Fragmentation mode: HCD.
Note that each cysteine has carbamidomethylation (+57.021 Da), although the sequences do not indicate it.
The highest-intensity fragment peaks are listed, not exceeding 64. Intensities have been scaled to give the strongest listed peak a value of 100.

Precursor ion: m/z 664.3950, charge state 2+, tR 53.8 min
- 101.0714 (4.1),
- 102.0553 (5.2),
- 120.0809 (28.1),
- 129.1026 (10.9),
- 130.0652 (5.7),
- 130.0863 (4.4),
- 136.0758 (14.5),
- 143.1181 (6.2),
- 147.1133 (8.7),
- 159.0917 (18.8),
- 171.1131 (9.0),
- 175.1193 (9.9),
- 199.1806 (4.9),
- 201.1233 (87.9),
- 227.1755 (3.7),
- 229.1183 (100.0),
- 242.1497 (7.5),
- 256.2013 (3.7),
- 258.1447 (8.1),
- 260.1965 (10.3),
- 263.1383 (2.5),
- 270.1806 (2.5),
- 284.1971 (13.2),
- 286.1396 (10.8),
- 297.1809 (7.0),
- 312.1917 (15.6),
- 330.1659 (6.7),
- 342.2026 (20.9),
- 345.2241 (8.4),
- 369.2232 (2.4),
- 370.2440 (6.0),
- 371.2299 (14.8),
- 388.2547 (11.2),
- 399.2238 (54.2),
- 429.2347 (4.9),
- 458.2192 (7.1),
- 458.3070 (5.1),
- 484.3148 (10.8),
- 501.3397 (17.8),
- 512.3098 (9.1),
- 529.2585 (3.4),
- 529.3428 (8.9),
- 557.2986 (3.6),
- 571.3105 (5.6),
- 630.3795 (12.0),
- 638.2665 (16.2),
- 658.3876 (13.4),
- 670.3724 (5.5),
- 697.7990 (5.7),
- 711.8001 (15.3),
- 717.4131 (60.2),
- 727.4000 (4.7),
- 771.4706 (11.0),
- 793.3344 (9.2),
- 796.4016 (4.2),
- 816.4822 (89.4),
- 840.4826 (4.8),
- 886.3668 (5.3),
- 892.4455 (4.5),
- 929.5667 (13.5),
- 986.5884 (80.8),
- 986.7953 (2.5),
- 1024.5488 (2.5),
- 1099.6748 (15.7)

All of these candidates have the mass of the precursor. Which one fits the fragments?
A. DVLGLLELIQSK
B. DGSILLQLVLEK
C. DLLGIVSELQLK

DLLGIVSELQLK (C). Matches among the b and y ions: 2 for A, 3 for B and 14 for C.

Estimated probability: 0.99
Annotation:
mz,ion
101.0714,imm(Q)
102.0553,imm(E)
129.1026,y1-H2O
130.0863,y1-NH3
143.1181,int. LG-CO
147.1133,y1
171.1131,int. LG
199.1806,int. LL-CO
201.1233,a2
227.1755,int. LL
229.1183,b2
242.1497,int. LQ
260.1965,y2
270.1806,int. GIV
284.1971,int. LLG
330.1659,int. SEL
342.2026,b3
370.2440,y3-H2O
371.2299,y3-NH3
388.2547,y3
399.2238,b4
429.2347,int. IVSE
484.3148,y4-NH3
501.3397,y4
512.3098,b5
630.3795,y5
717.4131,y6
816.4822,y7
929.5667,y8
986.5884,y9
1099.6748,y10